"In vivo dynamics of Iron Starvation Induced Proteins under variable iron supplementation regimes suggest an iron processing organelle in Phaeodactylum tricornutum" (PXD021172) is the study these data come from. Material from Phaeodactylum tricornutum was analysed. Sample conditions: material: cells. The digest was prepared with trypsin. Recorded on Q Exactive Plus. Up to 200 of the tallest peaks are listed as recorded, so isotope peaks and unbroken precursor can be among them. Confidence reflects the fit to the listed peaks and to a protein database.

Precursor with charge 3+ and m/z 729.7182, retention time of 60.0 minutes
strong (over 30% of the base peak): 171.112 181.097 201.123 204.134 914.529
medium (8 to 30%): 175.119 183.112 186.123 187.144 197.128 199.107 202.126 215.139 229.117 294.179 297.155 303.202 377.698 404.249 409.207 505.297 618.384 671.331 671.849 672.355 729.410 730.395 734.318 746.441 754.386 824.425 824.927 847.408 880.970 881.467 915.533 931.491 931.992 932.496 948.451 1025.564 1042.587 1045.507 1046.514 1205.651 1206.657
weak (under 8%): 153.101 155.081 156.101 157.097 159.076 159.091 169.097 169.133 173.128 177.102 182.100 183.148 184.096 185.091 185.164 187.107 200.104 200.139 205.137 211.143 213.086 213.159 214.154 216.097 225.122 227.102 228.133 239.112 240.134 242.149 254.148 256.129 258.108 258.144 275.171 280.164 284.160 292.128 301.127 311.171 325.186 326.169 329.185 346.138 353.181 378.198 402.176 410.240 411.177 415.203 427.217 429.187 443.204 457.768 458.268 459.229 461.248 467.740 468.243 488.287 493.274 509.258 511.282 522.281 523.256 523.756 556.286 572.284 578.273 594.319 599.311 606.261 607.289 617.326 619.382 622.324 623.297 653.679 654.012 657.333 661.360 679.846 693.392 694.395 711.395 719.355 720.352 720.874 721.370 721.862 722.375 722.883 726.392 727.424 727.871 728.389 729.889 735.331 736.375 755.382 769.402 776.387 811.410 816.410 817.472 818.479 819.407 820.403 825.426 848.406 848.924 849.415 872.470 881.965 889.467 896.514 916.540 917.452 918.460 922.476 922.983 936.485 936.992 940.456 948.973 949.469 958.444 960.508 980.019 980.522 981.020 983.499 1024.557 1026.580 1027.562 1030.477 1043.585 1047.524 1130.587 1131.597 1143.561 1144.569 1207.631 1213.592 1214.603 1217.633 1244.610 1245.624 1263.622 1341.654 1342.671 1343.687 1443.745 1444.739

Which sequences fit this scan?
DLPTLGFTHYQPAQLTTVGK
Match probability: 0.99

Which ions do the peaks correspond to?
157.097: int. VG, 169.097: int. PA, 171.112: int. LG, 181.097: int. PT-H2O, 182.100: int. PT-H2O isotope, 183.148: int. LP-CO, 186.123: y_2-H2O, 187.107: y_2-NH3, 187.144: int. TL-CO, 197.128: int. TL-H2O, 199.107: int. PT, 200.104: int. AQ, 201.123: a_2, 202.126: a_2 isotope, 204.134: y_2, 205.137: y_2 isotope, 211.143: int. LP, 214.154: int. QL-CO, 215.139: int. TL, 229.117: b_2, 239.112: int. TH, 240.134: int. TVG-H2O, 242.149: int. QL, 258.144: int. TVG, 292.128: int. YQ, 297.155: int. QPA, 301.127: int. HY, 303.202: y_3, 326.169: b_3, 402.176: int. THY, 404.249: y_4, 409.207: b_4-H2O, 410.240: int. PAQL, 427.217: b_4, 429.187: int. HYQ, 443.204: int. GFTH, 457.768: y_9++, 458.268: y_9++ isotope, 505.297: y_5, 511.282: int. PAQLT, 594.319: y_11-H2O++, 617.326: int. PTLGFT, 618.384: y_6, 619.382: y_6 isotope, 653.679: y_18+++, 654.012: y_18+++ isotope, 746.441: y_7, 776.387: b_14-H2O++, 817.472: y_8, 818.479: y_8 isotope, 824.425: y_15++, 824.927: y_15++ isotope, 825.426: y_15++ 2nd isotope, 880.970: y_16++, 881.467: y_16++ isotope, 881.965: y_16++ 2nd isotope, 896.514: y_9-H2O, 914.529: y_9, 915.533: y_9 isotope, 916.540: y_9 2nd isotope, 931.491: y_17++, 931.992: y_17++ isotope, 932.496: y_17++ 2nd isotope, 980.019: y_18++, 980.522: y_18++ isotope, 981.020: y_18++ 2nd isotope, 983.499: b_18-H2O++, 1025.564: y_10-NH3, 1027.562: y_19-H2O++, 1042.587: y_10, 1043.585: y_10 isotope, 1205.651: y_11, 1206.657: y_11 isotope, 1443.745: y_13, 1444.739: y_13 isotope